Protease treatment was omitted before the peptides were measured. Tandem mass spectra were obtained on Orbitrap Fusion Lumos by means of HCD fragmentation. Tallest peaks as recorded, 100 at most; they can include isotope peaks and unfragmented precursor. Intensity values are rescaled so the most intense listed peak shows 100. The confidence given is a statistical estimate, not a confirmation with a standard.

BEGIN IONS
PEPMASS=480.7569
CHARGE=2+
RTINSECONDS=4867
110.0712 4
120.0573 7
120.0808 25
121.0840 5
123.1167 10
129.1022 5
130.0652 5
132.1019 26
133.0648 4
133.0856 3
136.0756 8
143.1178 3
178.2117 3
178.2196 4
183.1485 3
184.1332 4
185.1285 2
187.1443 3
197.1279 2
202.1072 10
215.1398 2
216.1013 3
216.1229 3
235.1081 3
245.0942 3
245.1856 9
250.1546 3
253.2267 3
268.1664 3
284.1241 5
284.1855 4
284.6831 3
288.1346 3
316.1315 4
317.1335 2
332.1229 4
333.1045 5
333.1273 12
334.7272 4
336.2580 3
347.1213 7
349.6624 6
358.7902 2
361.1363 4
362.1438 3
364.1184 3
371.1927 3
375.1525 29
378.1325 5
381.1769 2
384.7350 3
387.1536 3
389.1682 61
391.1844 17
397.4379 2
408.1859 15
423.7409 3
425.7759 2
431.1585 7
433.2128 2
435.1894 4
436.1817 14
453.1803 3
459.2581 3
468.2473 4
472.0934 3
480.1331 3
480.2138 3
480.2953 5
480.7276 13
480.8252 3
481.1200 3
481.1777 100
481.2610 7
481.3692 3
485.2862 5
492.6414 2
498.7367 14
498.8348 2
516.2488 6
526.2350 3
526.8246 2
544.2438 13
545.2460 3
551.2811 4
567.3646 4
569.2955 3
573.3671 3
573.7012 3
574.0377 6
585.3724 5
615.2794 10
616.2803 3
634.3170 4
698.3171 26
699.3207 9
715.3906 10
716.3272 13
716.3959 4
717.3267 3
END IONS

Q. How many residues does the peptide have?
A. 9 residues.

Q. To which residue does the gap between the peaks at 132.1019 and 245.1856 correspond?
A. The gap is 113.0837, which matches leucine or isoleucine (L/I), residue mass 113.0841.

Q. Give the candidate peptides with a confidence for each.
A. M(+15.99)PADIATLL - very strong, 99%

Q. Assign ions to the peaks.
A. 132.1019 y(1) | 245.0942 b(2) | 245.1856 y(2) | 284.1241 int PAD | 288.1346 a(3) | 316.1315 b(3) | 371.1927 int ADIA | 431.1585 b(4) | 468.2473 int PADIA | 516.2488 a(5) | 526.2350 b(5)-H2O | 544.2438 b(5) | 545.2460 b(5) isotope | 551.2811 b(6)-CH4SO | 569.2955 int PADIAT | 615.2794 b(6) | 616.2803 b(6) isotope | 698.3171 b(7)-H2O | 699.3207 b(7)-H2O isotope | 716.3272 b(7) | 717.3267 b(7) isotope

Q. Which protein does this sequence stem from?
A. SWI/SNF-related matrix-associated actin-dependent regulator of chromatin subfamily A containing DEAD/H box 1 (SMARCAD1, Q9H4L7), residues 1012 to 1020.

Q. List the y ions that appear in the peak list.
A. y1 and y2.